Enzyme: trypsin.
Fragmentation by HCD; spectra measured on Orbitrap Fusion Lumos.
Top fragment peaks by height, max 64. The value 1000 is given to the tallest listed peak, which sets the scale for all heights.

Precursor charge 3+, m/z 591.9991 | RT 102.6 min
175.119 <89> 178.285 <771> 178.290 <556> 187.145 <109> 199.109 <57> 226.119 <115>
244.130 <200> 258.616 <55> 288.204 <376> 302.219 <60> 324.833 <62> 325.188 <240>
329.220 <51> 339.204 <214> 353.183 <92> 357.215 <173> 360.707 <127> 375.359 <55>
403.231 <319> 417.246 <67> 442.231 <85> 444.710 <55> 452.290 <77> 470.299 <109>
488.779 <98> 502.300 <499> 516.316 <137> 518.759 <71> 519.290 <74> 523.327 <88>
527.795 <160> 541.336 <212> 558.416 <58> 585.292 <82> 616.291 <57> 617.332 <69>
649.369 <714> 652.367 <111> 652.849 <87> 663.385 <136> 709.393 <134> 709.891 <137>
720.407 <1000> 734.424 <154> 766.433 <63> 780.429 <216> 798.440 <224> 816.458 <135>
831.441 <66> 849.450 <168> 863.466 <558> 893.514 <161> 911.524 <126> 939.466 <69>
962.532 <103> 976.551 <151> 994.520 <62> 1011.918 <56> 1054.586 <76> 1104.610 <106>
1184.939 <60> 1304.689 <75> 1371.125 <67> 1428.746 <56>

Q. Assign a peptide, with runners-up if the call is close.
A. AATILAEQLE(me)AFVDLR
Est. probability: 90%
Also possible: nothing close

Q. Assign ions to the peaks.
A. 175.119 y(1)+ | 226.119 b(3)-H2O+ | 244.130 b(3)+ | 288.204 y(2)+ | 325.188 y(5)++ | 329.220 a(4)+ | 339.204 b(4)-H2O+ | 357.215 b(4)+ | 360.707 y(6)++ | 403.231 y(3)+ | 442.231 int LAEQ | 452.290 b(5)-H2O+ | 470.299 b(5)+ | 488.779 y(8)++ | 502.300 y(4)+ | 523.327 b(6)-H2O+ | 541.336 b(6)+ | 617.332 y(10)++ | 649.369 y(5)+ | 652.367 b(7)-H2O+ | 652.849 y(11)++ | 709.393 y(12)++ | 709.891 y(12)++ isotope | 720.407 y(6)+ | 780.429 b(8)-H2O+ | 798.440 b(8)+ | 816.458 y(14)++ | 863.466 y(7)+ | 893.514 b(9)-H2O+ | 911.524 b(9)+ | 976.551 y(8)+ | 1054.586 b(10)+ | 1104.610 y(9)+ | 1304.689 y(11)+

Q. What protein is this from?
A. DNA-directed RNA polymerase subunit alpha (rpoA, P0A7Z6), residues 220 to 235.

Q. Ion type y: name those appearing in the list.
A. y1, y2, y3, y4, y5, y6, y7, y8, y9, y10, y11, y12 and y14.